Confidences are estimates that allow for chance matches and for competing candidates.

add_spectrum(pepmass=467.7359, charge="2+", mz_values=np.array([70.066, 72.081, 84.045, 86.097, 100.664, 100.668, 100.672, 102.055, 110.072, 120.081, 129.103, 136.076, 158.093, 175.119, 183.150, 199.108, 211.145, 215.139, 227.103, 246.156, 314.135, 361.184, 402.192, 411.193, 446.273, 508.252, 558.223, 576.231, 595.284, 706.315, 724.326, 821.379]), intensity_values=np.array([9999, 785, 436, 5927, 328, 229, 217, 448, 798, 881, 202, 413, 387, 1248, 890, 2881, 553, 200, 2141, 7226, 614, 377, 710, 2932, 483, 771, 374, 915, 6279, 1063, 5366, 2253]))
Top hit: LPESFDAR [99%]
Mods: none
Molecular formula: C41H63N11O14
Theoretical neutral mass: 933.4556 Da
Precursor mass error: +1.8 ppm
Explained intensity: 93%
Bonds covered: 7 of 7
Measured neutral mass: 933.457 Da
Peak annotations: 175.119 = y1; 246.156 = y2; 361.184 = y3; 508.252 = y4; 595.284 = y5; 724.326 = y6; 821.379 = y7; 411.193 = y7(2+); 211.145 = b2; 158.093 = y1-17; 706.315 = y6-18; 402.192 = y7-18(2+); 183.150 = a2; 199.108 = PE-28 internal; 227.103 = PE internal; 314.135 = PES internal; 576.231 = PESFD internal; 70.066 = imm P; 84.045 = imm E-18; 86.097 = imm L/I; 102.055 = imm E; 120.081 = imm F

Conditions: Source species: Rattus norvegicus. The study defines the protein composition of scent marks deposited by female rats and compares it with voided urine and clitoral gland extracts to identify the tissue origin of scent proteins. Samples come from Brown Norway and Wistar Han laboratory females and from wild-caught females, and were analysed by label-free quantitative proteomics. Sample details: method: nanoLC-MS/MS, data-dependent acquisition, label-free. Protein cleavage by trypsin.